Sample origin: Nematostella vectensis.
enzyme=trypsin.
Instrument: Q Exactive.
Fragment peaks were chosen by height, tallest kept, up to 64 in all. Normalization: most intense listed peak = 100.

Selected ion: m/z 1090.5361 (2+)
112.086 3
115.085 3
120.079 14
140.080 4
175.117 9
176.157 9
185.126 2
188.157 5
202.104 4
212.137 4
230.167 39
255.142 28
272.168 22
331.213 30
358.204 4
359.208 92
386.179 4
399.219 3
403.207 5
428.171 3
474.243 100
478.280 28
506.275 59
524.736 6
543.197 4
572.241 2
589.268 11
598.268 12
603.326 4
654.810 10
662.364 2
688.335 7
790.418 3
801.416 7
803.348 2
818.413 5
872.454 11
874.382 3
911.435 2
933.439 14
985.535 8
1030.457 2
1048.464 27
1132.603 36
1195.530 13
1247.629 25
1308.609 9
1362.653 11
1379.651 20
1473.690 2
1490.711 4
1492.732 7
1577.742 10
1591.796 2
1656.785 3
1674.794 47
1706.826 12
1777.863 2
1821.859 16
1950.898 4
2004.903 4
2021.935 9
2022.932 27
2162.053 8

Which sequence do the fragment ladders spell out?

Taking the precursor at m/z 1090.5361 with its charge of 2+, we get a neutral mass of 2179.058 Da.

y ladder as read from the C-terminus, with water plus a proton (19.018) as the base:
y1 175.117: +156.099 = R
y2 272.168: +97.051 = P
y3 403.207: +131.039 = M
y4 474.243: +71.036 = A
y5 589.268: +115.025 = D
y6 688.335: +99.067 = V
y7 801.416: +113.081 = L/I
y8 872.454: +71.038 = A
y9 985.535: +113.081 = L/I
y10 1132.603: +147.068 = F
y11 1247.629: +115.026 = D
y12 1362.653: +115.024 = D
y13 1490.711: +128.058 = Q
y14 1577.742: +87.031 = S
y15 1674.794: +97.052 = P
y16 1821.859: +147.065 = F
Taking the last y ion from MH+ leaves 358.21 = E with the terminal +229.16

b-ion series, N-terminus onward, starting at 1.007 (a proton):
b1 359.208: +358.201 = E with the terminal +229.16
b2 506.275: +147.067 = F
b3 603.326: +97.051 = P
b5 818.413: +215.087 = tentatively N + T, or Q + S, order unknown
b6 933.439: +115.026 = D
b7 1048.464: +115.025 = D
b8 1195.530: +147.066 = F
b9 1308.609: +113.079 = L/I
b10 1379.651: +71.042 = A
b11 1492.732: +113.081 = L/I
b12 1591.796: +99.064 = V
b13 1706.826: +115.030 = D
b14 1777.863: +71.037 = A
Between the last b ion and the whole peptide (MH+ - H2O): 384.19 = a gap of unknown composition

The peptide (tmt)-EFPSQDDFLALVDAMPR is the match, with a theoretical mass of 2179.082 Da. The ladders do not distinguish L from I.

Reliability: fairly confident, 90%
Fragment annotation: y1 = 175.117, y2 = 272.168, y3 = 403.207, y4 = 474.243, y5 = 589.268, y6 = 688.335, y7 = 801.416, y8 = 872.454, y9 = 985.535, y10 = 1132.603, y11 = 1247.629, y12 = 1362.653, y13 = 1490.711, y14 = 1577.742, y15 = 1674.794, y16 = 1821.859, y16²⁺ = 911.435, b1 = 359.208, b2 = 506.275, b3 = 603.326, b5 = 818.413, b6 = 933.439, b7 = 1048.464, b8 = 1195.530, b9 = 1308.609, b10 = 1379.651, b11 = 1492.732, b12 = 1591.796, b13 = 1706.826, b14 = 1777.863, y2-NH3 = 255.142, y3-NH3 = 386.179, y5-NH3 = 572.241, y13-NH3 = 1473.690, y15-H2O = 1656.785, b7-H2O = 1030.457, a1 = 331.213, a2 = 478.280, a5 = 790.418, internal LA = 185.126, internal ALVD = 399.219, internal PSQD = 428.171, internal PSQDD = 543.197, imm(R-NH3) = 112.086, imm(F) = 120.079, tag ion = 230.167